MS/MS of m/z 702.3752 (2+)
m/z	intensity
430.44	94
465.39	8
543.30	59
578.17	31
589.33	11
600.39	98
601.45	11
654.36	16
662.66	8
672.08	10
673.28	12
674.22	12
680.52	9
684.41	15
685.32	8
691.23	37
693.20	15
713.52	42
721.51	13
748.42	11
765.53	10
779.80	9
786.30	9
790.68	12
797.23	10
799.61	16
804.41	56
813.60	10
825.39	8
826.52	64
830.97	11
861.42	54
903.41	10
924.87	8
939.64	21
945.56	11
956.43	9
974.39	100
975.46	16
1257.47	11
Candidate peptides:
  C[Methylthio]SDLIILGLPWK | 0.99
Explained intensity: 77%
Bonds covered: 7 of 11
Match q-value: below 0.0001
Annotation: y(3) at 430.44, b(4) at 465.39, y(4) at 543.30, b(5) at 578.17, y(5) at 600.39, y(5)+i at 601.45, b(6)-H2O at 673.28, b(6) at 691.23, parent-H2O(2+) at 693.20, y(6) at 713.52, b(7)-H2O at 786.30, b(7) at 804.41, y(7) at 826.52, b(8) at 861.42, y(8) at 939.64, b(9)-H2O at 956.43, b(9) at 974.39, b(9)+i at 975.46, b(11) at 1257.47

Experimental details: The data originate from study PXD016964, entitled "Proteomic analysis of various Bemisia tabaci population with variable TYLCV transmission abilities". The origin of the sample is Bemisia tabaci. Recorded for this sample: material: whole adult insects; medium: cotton seedlings. Digestion: trypsin. What were the spectra measured on? LTQ Orbitrap Velos. Low-resolution MS/MS; allow 0.5 m/z on fragment masses.